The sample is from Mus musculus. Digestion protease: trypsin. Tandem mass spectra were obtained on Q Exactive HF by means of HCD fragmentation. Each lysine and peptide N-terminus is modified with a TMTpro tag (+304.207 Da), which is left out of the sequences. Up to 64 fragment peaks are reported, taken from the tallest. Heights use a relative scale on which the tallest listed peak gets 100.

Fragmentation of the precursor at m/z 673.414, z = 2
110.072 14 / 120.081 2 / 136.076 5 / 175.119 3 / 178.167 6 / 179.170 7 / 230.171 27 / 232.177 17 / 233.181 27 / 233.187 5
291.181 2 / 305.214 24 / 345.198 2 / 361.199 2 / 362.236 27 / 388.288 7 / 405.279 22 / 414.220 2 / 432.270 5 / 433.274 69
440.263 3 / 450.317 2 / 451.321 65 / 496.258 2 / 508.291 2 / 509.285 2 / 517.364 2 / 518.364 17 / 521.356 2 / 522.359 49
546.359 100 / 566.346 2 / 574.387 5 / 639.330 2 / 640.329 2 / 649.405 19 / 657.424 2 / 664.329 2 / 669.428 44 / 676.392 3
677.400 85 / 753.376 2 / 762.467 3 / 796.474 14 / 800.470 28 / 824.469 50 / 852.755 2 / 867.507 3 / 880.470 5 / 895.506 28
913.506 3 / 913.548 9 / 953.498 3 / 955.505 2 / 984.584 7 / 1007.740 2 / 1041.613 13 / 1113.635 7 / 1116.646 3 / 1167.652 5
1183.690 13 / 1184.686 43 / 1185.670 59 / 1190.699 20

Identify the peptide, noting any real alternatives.
GALMFAK, 0.99

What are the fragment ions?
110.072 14 ? / 120.081 2 Imm-F / 136.076 5 ? / 175.119 3 ? / 178.167 6 ? / 179.170 7 ? / 230.171 27 ? / 232.177 17 ? / 233.181 27 ? / 233.187 5 ?
291.181 2 ? / 305.214 24 whole tag / 345.198 2 ? / 361.199 2 ? / 362.236 27 b1 / 388.288 7 ? / 405.279 22 a2 / 414.220 2 ? / 432.270 5 ? / 433.274 69 b2
440.263 3 ? / 450.317 2 ? / 451.321 65 y1 / 496.258 2 ? / 508.291 2 ? / 509.285 2 ? / 517.364 2 ? / 518.364 17 a3 / 521.356 2 ? / 522.359 49 y2
546.359 100 b3 / 566.346 2 ? / 574.387 5 ? / 639.330 2 ? / 640.329 2 ? / 649.405 19 a4 / 657.424 2 ? / 664.329 2 ? / 669.428 44 y3 / 676.392 3 ?
677.400 85 b4 / 753.376 2 ? / 762.467 3 ? / 796.474 14 a5 / 800.470 28 y4 / 824.469 50 b5 / 852.755 2 ? / 867.507 3 a6 / 880.470 5 ? / 895.506 28 b6
913.506 3 ? / 913.548 9 y5 / 953.498 3 ? / 955.505 2 ? / 984.584 7 y6 / 1007.740 2 ? / 1041.613 13 ? / 1113.635 7 ? / 1116.646 3 ? / 1167.652 5 ?
1183.690 13 ? / 1184.686 43 ? / 1185.670 59 ? / 1190.699 20 ?

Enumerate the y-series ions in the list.
y1, y2, y3, y4, y5 and y6.